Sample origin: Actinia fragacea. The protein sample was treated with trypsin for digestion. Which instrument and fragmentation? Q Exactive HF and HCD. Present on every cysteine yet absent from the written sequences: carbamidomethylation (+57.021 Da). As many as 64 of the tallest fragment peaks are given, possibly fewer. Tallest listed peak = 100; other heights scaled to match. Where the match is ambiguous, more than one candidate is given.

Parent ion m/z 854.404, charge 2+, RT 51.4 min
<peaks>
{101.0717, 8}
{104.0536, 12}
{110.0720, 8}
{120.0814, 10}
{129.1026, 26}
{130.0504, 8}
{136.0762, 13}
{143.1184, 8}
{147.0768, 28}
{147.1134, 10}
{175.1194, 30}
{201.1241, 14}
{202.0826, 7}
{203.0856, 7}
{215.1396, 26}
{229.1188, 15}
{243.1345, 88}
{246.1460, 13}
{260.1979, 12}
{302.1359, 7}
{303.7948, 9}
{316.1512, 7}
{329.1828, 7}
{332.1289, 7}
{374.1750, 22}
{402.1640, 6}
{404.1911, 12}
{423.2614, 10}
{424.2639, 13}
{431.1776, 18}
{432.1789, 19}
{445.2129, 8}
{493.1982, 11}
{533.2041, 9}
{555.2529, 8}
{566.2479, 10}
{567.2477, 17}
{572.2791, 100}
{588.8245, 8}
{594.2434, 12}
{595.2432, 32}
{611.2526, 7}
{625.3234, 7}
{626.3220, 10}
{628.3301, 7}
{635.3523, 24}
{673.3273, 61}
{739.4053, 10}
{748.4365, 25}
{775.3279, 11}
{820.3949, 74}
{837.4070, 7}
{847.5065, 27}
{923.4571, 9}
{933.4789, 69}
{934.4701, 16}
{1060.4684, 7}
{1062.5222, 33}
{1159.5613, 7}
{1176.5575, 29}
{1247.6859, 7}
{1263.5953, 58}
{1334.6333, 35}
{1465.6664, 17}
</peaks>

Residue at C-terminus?
Arginine, written R.

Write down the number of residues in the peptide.
16 residues in total.

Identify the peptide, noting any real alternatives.
#1 LEMASNELFTPAGGDR (0.99)

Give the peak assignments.
175.1194 (y(1)); 404.1911 (y(4)); 572.2791 (y(6)); 673.3273 (y(7)); 820.3949 (y(8)); 933.4789 (y(9)); 1062.5222 (y(10)); 1176.5575 (y(11)); 1263.5953 (y(12)); 1334.6333 (y(13)); 1465.6664 (y(14)); 243.1345 (b(2)); 374.1750 (b(3)); 445.2129 (b(4)); 775.3279 (b(7)); 555.2529 (y(6)-NH3); 215.1396 (a(2)); 202.0826 (internal SN); 203.0856 (internal MA); 332.1289 (internal EMA); 402.1640 (internal ASNE); 104.0536 (immonium M); 120.0814 (immonium F)

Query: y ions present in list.
y1, y4, y6, y7, y8, y9, y10, y11, y12, y13 and y14.

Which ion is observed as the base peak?
The peak at m/z 572.2791 is the ion y(6), which here means the last 6 residues (PAGGDR), charge 1+.

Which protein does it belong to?
Coadhesin-like (LOC116298718, A0A6P8I726, Actinia tenebrosa), residues 316 to 331.